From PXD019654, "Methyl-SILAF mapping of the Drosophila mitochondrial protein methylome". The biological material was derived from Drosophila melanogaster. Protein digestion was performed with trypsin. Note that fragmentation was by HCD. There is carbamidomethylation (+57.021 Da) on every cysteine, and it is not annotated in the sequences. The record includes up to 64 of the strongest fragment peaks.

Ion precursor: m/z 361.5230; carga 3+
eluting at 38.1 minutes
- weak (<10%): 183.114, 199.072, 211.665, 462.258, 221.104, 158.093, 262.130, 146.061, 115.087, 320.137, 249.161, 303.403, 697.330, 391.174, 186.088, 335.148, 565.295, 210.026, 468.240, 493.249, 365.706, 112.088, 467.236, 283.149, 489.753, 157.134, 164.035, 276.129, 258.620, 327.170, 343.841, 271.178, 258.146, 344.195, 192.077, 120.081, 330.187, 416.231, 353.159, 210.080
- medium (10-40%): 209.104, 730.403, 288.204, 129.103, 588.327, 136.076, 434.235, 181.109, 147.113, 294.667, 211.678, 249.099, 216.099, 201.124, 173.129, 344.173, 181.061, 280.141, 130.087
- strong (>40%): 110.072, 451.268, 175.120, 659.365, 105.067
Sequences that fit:
  SQHAAHYIR	0.99
Molecular formula: C47H71N17O13; Monoisotopic mass: 1081.5417 Da; Mass error: +5.0 ppm; Explained intensity: 61%; Bonds covered: 7 of 8; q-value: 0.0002; Neutral mass: 1081.547 Da
Fragment ions: 175.12: y1 | 288.20: y2 | 451.27: y3 | 588.33: y4 | 294.67: y4 2+ | 659.37: y5 | 330.19: y5 2+ | 730.40: y6 | 365.71: y6 2+ | 434.24: y7 2+ | 216.10: b2 | 353.16: b3 | 158.09: y1-NH3 | 271.18: y2-NH3 | 489.75: y8-NH3 2+ | 199.07: b2-NH3 | 335.15: b3-H2O | 181.11: HA-CO internal | 209.10: HA internal | 280.14: HAA internal | 110.07: H immonium | 112.09: R-NH3 immonium | 136.08: Y immonium